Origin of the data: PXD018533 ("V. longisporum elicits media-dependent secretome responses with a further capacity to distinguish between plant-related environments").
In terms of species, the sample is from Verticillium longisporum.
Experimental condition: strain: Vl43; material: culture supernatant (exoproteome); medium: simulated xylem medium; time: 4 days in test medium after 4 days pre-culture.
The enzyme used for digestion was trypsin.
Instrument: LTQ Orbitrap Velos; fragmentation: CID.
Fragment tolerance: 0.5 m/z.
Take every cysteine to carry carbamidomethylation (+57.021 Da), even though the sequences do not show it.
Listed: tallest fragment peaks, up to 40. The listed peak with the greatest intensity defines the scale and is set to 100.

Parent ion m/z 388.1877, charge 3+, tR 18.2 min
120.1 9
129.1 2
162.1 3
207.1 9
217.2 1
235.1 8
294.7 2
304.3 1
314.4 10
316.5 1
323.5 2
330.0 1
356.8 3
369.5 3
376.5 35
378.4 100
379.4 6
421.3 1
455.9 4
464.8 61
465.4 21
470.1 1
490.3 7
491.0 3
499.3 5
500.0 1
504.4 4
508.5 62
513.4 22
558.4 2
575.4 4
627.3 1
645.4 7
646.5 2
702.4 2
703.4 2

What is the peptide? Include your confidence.
FSSEHADLTR
Conf.: 99%

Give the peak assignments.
{"y(4)": 504.4, "y(5) +A": 575.4, "y(6) 2+ +H": 356.8, "y(8) 2+ +SE": 464.8, "y(9) 2+ +S": 508.5, "b(2) +FS": 235.1, "y(8)-H2O 2+": 455.9, "y(9)-H2O 2+": 499.3, "a(2)": 207.1, "imm(F)": 120.1}